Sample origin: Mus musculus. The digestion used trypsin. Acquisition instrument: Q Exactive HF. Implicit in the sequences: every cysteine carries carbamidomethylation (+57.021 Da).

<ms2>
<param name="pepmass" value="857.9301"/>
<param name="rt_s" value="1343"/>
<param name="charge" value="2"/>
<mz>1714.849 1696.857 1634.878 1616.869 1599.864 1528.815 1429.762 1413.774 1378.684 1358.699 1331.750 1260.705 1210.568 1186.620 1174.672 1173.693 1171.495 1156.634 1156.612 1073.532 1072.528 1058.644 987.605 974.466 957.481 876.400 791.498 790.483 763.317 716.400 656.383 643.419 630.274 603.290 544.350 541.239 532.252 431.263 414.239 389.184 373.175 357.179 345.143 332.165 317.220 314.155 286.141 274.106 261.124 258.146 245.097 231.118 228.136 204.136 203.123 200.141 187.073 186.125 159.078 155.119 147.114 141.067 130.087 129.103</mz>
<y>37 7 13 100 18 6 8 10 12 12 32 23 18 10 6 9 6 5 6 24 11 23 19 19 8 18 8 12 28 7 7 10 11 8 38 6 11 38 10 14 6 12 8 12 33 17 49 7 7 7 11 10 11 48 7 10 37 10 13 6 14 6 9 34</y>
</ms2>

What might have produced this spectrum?
GEVASDAKS[Phospho]FVLNLGK
Certainty: 0.99
Other candidates: n/a

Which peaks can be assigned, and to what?
286.141 b3, 204.136 y2, 431.263 y4, 544.350 y5, 1714.849 precursor, 187.073 b2, 129.103 y1-H2O, 317.220 y3, 1331.750 y13-H3PO4, 1073.532 b11-H3PO4, 1058.644 y10-H3PO4, 1260.705 y12-H3PO4, 974.466 b10-H3PO4, 987.605 y9-H3PO4, 147.114 y1, 159.078 a2, 357.179 b4, 1358.699 y12, 790.483 y7, 630.274 b7, 228.136 internal LN, 186.125 y2-H2O, 200.141 internal AK, 643.419 y6, 1186.620 b12-H3PO4, 414.239 y4-NH3, 130.087 y1-NH3, 345.143 internal ASDA, 957.481 y8, 274.106 internal ASD, 258.146 a3, 1156.612 y10, 1171.495 b11, 373.175 internal VASD